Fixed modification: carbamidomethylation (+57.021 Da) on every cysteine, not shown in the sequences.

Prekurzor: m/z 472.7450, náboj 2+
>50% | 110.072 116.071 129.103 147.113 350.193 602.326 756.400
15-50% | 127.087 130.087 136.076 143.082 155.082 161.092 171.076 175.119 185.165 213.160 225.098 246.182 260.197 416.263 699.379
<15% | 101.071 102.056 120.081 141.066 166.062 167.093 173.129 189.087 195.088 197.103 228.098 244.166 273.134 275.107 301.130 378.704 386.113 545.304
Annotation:
602.326 y5
350.193 y6²⁺
756.400 y7
175.119 y1
161.092 a2
699.379 y6
171.076 b2-H2O
416.263 y3
189.087 b2
102.056 imm. E
228.098 b3-H2O
378.704 y7²⁺
545.304 y4
101.071 imm. Q
Candidate peptides:
  STGPGEQLR | 99%
Modifications: none
Formula: C38H65N13O15
Share of listed intensity explained: 36%
Cleavages seen: 6 of 8
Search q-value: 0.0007
Source protein: Cartilage oligomeric matrix protein (COMP, F6U3D3)
Position in protein: 647-655
Species: Equus caballus
Residues the ladder does not order: S1-T2, Q7-L8

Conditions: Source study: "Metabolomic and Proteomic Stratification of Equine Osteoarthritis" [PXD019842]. The sample was obtained from Equus caballus. Sample details: material: synovial fluid; extract: ProteoMiner depleted. Proteins were proteolysed with trypsin. Instrument used: Q Exactive.